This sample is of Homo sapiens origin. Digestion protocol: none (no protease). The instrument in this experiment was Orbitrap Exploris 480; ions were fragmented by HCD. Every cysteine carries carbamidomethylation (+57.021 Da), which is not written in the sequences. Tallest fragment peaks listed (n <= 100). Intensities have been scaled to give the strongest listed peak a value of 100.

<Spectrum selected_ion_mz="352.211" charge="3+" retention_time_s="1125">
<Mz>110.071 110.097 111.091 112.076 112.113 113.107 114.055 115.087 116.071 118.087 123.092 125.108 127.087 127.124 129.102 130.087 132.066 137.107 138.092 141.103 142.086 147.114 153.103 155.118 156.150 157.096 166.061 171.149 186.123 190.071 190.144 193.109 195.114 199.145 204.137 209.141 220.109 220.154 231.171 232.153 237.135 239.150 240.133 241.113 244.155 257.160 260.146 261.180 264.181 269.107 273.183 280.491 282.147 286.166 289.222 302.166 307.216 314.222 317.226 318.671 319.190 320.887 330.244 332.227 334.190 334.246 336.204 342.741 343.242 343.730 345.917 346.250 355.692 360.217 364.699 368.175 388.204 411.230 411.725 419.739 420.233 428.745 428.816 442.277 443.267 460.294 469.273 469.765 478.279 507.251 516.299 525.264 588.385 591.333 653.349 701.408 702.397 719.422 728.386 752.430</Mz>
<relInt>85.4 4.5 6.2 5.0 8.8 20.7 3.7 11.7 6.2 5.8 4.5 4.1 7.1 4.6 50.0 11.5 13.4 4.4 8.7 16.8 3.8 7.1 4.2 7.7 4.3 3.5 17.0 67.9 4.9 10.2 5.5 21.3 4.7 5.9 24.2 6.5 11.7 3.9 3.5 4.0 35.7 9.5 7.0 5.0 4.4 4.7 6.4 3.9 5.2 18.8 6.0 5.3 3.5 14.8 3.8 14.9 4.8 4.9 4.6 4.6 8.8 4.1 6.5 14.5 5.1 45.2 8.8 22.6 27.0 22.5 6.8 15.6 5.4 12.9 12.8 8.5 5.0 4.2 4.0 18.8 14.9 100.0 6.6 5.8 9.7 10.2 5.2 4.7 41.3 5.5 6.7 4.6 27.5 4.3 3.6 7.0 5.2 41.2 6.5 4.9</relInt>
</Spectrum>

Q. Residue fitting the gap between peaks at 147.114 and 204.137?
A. That is a gap of 57.023, so it matches glycine (G) (residue mass 57.021).

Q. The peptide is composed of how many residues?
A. Number of residues: 9.

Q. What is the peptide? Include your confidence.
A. VVHMKQKGK, firm, 99%

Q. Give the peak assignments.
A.
immonium H: 110.07
y1-H2O: 129.10
y1-NH3: 130.09
y1: 147.11
a2: 171.15
y2-H2O: 186.12
b2: 199.15
y2: 204.14
y7+++: 286.17
y3-H2O: 314.22
y8+++: 319.19
y3: 332.23
b3: 336.20
y6++: 360.22
internal-VHM: 368.18
internal-MKQ: 388.20
y7-NH3++: 420.23
y7++: 428.75
y4-H2O: 442.28
y4-NH3: 443.27
y4: 460.29
y8-NH3++: 469.77
y8++: 478.28
internal-MKQK: 516.30
internal-HMKQ: 525.26
y5: 588.39
y6-NH3: 702.40
y6: 719.42